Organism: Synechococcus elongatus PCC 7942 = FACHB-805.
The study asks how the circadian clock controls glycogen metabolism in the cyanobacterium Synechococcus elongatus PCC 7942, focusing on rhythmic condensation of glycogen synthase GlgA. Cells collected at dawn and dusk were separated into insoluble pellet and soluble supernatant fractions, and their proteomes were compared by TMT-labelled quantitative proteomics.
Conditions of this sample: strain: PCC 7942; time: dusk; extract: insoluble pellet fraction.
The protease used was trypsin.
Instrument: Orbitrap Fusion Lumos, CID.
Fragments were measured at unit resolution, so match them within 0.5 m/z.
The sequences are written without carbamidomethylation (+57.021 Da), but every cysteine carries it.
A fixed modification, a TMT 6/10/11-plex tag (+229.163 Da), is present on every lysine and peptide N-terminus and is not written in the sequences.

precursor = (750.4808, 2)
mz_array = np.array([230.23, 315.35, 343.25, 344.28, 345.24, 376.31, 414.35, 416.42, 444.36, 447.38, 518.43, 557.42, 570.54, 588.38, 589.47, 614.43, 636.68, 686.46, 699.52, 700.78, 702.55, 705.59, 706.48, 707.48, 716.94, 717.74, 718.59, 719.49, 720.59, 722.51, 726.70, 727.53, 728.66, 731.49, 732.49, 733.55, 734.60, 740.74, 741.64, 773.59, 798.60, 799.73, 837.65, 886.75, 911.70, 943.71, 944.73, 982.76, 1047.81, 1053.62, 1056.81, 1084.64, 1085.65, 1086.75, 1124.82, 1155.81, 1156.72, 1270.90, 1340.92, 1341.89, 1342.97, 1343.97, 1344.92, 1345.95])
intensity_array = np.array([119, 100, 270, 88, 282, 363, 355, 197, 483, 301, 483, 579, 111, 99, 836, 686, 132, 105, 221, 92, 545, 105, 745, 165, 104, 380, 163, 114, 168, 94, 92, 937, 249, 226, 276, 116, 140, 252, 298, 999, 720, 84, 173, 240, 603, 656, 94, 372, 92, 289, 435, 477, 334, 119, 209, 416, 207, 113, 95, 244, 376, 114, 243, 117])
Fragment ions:
376.31 y1
447.38 y2
518.43 y3
589.47 y4
702.55 y5
773.59 y6
886.75 y7
943.71 y8
1056.81 y9
1155.81 y10
345.24 b1
444.36 b2
557.42 b3
614.43 b4
727.53 b5
798.60 b6
911.70 b7
982.76 b8
1053.62 b9
1124.82 b10
416.42 a2
699.52 a5
741.64 parent-H2O++
728.66 b5 isotope
799.73 b6 isotope
944.73 y8 isotope
1156.72 y10 isotope
Best match: DVLGIAIAAAK
Confidence in the match: very high, 99%
Other possibilities: none
PTMs: only the fixed ones; Formula: C63[13C]8H124N14[15N]2O18; Error: -1.2 ppm; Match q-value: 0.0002; Measured neutral mass: 1498.947 Da; Order taken from the database: none